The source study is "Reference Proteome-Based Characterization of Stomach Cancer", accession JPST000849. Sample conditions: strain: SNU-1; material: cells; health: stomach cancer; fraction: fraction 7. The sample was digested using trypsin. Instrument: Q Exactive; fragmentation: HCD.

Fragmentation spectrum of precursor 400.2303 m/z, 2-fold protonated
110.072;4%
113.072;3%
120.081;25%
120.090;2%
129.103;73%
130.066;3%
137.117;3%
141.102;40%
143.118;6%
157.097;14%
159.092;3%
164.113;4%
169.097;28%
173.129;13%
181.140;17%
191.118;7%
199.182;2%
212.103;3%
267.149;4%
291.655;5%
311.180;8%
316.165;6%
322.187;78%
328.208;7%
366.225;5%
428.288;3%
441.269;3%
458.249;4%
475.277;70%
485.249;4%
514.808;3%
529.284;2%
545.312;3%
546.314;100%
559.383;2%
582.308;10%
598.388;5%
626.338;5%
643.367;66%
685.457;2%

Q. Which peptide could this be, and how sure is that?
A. {"GVPAFFR(+6.02)": "high, 99%"}

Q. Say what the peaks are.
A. y1 +R(+6.02) = 181.140, y2 +F = 328.208, y3 +F = 475.277, y4 +A = 546.314, y5 +P = 643.367, y5++ = 322.187, b2 +GV = 157.097, y1-NH3 = 164.113, y2-NH3 = 311.180, y3-NH3 = 458.249, y4-NH3 = 529.284, y5-NH3 = 626.338, a2 = 129.103, internal-PA-CO = 141.102, internal-PA = 169.097, internal-PAF = 316.165, F immonium = 120.081

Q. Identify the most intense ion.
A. The identity of the m/z 546.314 peak is y4: the last 4 residues (AFFR), charge 1+.

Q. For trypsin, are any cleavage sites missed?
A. Missed cleavages: none.